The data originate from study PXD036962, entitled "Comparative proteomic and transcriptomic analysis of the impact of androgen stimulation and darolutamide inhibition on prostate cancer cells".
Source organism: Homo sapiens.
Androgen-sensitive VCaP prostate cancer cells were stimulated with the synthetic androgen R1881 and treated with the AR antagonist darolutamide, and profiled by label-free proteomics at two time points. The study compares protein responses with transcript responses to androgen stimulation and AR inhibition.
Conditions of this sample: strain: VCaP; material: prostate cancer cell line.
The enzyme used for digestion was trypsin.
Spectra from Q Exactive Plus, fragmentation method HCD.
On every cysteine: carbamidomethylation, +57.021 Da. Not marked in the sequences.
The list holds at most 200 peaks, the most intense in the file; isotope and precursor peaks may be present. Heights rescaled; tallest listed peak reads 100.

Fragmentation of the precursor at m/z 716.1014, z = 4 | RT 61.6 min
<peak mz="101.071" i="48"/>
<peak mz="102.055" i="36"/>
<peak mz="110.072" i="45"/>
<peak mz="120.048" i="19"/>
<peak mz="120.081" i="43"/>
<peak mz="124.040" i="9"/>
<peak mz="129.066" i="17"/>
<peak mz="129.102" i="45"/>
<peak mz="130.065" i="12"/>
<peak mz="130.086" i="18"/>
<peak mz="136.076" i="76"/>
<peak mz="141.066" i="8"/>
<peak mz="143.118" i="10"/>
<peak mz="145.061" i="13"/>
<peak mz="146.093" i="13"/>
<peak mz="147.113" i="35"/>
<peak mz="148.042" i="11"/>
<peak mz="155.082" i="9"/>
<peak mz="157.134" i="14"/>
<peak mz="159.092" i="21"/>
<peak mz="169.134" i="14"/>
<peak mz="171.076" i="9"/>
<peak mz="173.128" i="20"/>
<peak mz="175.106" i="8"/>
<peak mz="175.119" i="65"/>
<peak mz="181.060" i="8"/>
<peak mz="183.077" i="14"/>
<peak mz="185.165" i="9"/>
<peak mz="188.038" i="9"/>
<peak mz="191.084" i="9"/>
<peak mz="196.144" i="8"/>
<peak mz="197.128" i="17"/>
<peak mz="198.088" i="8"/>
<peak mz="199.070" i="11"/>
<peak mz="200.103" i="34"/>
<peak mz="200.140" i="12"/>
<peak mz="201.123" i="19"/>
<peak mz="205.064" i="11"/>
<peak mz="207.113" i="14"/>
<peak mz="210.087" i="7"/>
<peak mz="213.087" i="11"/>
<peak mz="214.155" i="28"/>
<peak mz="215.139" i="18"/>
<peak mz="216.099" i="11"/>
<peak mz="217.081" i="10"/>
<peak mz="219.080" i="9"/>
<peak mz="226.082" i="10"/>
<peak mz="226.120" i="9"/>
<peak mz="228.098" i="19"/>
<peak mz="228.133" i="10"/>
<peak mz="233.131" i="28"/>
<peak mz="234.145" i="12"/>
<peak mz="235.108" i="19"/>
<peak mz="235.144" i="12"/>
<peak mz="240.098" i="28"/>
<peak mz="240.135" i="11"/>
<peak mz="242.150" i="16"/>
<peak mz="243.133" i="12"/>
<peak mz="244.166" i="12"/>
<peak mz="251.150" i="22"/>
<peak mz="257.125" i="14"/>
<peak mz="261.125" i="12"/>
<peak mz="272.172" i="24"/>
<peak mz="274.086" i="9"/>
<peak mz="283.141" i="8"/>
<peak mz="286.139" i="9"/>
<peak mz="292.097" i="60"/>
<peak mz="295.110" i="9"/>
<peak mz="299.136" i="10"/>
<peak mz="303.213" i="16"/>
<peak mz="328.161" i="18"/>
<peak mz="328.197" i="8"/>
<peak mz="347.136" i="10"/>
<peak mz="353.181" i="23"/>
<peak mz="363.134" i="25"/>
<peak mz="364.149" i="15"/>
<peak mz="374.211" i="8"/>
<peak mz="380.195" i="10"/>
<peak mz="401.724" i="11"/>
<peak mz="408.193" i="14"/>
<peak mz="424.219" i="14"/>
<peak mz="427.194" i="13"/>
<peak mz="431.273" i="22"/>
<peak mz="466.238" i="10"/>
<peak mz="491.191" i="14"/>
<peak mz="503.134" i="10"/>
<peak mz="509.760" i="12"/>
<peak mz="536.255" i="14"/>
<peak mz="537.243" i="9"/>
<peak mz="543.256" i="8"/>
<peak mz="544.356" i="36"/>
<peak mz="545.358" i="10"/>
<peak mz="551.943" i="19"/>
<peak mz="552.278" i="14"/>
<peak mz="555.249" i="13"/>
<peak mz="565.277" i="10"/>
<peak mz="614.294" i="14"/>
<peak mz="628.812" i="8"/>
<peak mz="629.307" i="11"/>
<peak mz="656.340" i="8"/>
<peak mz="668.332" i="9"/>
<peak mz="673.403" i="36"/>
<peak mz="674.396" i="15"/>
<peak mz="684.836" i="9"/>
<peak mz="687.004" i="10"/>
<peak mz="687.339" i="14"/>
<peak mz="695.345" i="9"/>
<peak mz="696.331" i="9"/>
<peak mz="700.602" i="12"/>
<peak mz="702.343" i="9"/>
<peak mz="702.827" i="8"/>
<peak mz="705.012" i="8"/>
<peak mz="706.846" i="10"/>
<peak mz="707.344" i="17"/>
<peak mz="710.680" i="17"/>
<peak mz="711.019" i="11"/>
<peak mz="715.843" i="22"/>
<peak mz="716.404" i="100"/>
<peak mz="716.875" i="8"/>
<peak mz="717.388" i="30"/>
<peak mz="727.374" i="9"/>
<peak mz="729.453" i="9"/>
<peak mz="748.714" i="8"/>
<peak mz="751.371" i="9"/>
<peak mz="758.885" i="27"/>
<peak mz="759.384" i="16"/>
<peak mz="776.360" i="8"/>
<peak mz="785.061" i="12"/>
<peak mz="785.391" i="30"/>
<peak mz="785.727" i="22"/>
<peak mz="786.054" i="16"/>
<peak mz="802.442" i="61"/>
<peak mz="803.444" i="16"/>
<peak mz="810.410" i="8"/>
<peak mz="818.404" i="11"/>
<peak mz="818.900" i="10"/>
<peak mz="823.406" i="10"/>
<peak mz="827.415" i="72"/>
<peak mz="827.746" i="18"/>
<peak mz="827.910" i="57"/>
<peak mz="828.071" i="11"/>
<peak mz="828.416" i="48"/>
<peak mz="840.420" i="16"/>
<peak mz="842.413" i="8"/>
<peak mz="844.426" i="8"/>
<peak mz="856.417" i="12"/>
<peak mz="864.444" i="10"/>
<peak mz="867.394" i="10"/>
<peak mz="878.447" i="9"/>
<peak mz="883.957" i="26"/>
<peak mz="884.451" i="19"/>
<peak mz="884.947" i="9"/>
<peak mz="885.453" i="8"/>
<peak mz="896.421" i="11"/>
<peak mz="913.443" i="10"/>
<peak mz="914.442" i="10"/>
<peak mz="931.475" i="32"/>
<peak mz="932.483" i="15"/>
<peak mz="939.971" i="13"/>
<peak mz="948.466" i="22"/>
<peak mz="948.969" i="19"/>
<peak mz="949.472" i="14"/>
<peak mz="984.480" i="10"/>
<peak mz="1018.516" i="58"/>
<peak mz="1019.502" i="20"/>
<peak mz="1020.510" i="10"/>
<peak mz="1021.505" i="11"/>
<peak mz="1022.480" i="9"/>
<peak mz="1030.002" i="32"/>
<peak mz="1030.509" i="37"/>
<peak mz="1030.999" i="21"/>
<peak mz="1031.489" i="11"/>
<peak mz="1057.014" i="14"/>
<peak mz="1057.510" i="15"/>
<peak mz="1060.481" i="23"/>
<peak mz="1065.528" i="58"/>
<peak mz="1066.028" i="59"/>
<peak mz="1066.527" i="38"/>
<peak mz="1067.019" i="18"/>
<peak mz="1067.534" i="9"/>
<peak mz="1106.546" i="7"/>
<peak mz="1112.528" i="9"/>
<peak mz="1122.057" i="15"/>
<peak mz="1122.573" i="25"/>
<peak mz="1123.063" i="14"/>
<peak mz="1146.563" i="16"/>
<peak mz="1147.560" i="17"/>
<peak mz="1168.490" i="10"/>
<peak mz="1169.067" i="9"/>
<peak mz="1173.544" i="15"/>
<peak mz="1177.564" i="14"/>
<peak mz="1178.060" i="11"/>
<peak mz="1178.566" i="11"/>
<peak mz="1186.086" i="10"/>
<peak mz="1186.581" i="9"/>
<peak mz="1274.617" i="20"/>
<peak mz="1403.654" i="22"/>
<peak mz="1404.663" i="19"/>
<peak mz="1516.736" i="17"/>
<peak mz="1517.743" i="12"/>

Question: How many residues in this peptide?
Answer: The peptide is 24 residues long.

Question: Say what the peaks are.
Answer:
101.07 immonium Q
102.06 immonium E
110.07 immonium H
136.08 immonium Y
145.06 b2
175.12 y1
191.08 internal M(ox)A-CO
198.09 internal QS-H2O
199.07 internal SE-H2O
200.10 internal AQ
205.06 internal GM(ox)
207.11 internal AY-CO
214.16 internal QI-CO
215.14 internal EI-CO
216.10 internal QS
217.08 internal SE
219.08 internal M(ox)A
228.10 b3-CH4SO
235.11 internal AY
242.15 internal QI
243.13 internal EI
251.15 internal IH
257.13 internal QQ
274.09 b3-H2O
292.10 b3
299.14 b4-CH4SO
303.21 y2
328.16 internal AQQ
328.20 y5-H2O++
347.14 internal M(ox)AQ
363.13 b4
364.15 internal AYE
380.20 internal EIH
401.72 y6++
427.19 b5-CH4SO
431.27 y3
466.24 y7++
491.19 b5
509.76 y8++
543.26 internal YEIH
544.36 y4
545.36 y4 13C
551.94 y13+++
552.28 y13+++ 13C
555.25 b6-CH4SO
565.28 y9-NH3++
628.81 y10-H2O++
629.31 y10-NH3++
668.33 b7-CH4SO
673.40 y5
687.00 y16+++
687.34 y16+++ 13C
702.34 y11++
710.68 y17+++
711.02 y17+++ 13C
758.89 y12++
759.38 y12++ 13C
802.44 y6
803.44 y6 13C
818.40 y13-H2O++
818.90 y13-H2O++ 13C
827.42 y13++
827.91 y13++ 13C
828.42 y13++ 13C2
883.96 y14++
884.45 y14++ 13C
884.95 y14++ 13C2
885.45 y14++ 13C3
896.42 b23+++
913.44 b16-H2O++
914.44 y7-NH3
931.48 y7
932.48 y7 13C
939.97 y15-NH3++
948.47 y15++
948.97 y15++ 13C
949.47 y15++ 13C2
1018.52 y8
1021.51 y16-NH3++
1030.00 y16++
1030.51 y16++ 13C
1057.01 y17-NH3++
1057.51 y17-NH3++ 13C
1065.53 y17++
1066.03 y17++ 13C
1066.53 y17++ 13C2
1122.06 y18++
1146.56 y9
1147.56 y9 13C
1177.56 y19-NH3++
1178.06 y19-NH3++ 13C
1178.57 y19-NH3++ 13C2
1186.09 y19++
1186.58 y19++ 13C
1274.62 y10
1403.65 y11
1404.66 y11 13C
1516.74 y12
1517.74 y12 13C

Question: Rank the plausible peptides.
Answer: SGM(ox)AQQIAYEIHLEQQSEEELQKR - 99%

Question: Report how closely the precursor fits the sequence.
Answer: We calculate m/z 716.0988, so the error is +3.6 ppm.

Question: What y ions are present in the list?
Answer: y1, y2, y3, y4, y5, y6, y7, y8, y9, y10, y11, y12, y13, y14, y15, y16, y17, y18 and y19.